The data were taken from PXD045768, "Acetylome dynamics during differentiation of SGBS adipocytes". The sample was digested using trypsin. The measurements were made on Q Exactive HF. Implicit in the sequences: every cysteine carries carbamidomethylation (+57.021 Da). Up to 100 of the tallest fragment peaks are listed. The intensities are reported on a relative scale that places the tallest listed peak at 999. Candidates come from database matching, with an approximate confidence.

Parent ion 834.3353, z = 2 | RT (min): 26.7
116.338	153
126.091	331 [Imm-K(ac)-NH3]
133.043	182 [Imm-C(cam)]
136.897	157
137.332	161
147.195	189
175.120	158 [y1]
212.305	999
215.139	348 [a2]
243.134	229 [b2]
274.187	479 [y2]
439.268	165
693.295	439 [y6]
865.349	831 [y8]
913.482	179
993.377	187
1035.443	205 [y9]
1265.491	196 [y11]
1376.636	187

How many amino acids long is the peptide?
A total of 14 residues.

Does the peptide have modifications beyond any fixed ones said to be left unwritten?
Yes, the peptide is modified: acetylation on K6.

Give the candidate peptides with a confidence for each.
{"IECDDK[+42.0106]GDGSCDVR": "99%"}

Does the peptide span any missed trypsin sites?
Missed sites: 0.

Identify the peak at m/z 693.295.
The signal at m/z 693.295 corresponds to y6, namely the last 6 residues (GSCDVR), charge 1+.